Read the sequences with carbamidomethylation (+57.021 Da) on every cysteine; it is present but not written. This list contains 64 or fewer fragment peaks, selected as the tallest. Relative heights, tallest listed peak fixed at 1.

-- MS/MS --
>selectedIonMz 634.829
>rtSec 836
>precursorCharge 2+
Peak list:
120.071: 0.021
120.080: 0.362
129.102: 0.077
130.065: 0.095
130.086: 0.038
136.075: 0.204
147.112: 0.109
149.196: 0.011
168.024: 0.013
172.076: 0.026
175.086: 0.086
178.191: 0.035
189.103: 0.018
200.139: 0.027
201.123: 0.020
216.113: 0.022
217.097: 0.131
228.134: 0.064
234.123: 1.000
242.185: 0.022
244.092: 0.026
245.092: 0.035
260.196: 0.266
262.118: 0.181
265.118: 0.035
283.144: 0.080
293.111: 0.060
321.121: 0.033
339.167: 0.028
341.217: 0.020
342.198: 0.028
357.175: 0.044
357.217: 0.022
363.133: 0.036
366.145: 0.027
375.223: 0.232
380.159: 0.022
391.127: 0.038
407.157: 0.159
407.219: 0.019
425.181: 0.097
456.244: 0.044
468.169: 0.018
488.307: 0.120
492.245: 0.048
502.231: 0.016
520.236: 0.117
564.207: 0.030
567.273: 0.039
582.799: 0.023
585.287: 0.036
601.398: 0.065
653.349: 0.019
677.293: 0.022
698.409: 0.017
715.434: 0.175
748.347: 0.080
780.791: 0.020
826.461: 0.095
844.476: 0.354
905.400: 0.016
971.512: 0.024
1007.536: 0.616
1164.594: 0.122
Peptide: NFYENLIDLK
Reliability: 99%
Modifications: none
Theoretical neutral mass: 1267.6449 Da
Explained intensity: 77%
Bonds covered: 7 of 9
Annotation:
| m/z | ion |
|---|---|
| 234.123 | a2 |
| 1007.536 | y8 |
| 120.080 | imm. F |
| 844.476 | y7 |
| 260.196 | y2 |
| 375.223 | y3 |
| 136.075 | imm. Y |
| 262.118 | b2 |
| 715.434 | y6 |
| 407.157 | internal-YEN |
| 488.307 | y4 |
| 520.236 | internal-YENL |
| 147.112 | y1 |
| 425.181 | b3 |
| 826.461 | y7-H2O |
| 129.102 | y1-H2O |
| 228.134 | internal-NL |
| 293.111 | internal-YE |
| 357.175 | internal-ENL |
| 456.244 | internal-NLID |
| 130.086 | y1-NH3 |
| 245.092 | b2-NH3 |
| 265.118 | internal-YE-CO |
| 339.167 | internal-ENL-H2O |
| 200.139 | internal-NL-CO |
| 244.092 | internal-EN |
| 242.185 | y2-H2O |
| 341.217 | internal-NLI |
| 698.409 | y6-NH3 |

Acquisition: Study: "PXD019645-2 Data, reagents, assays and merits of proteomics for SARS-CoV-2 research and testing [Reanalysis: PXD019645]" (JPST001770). Digestion: trypsin. Acquired on Orbitrap Fusion Lumos.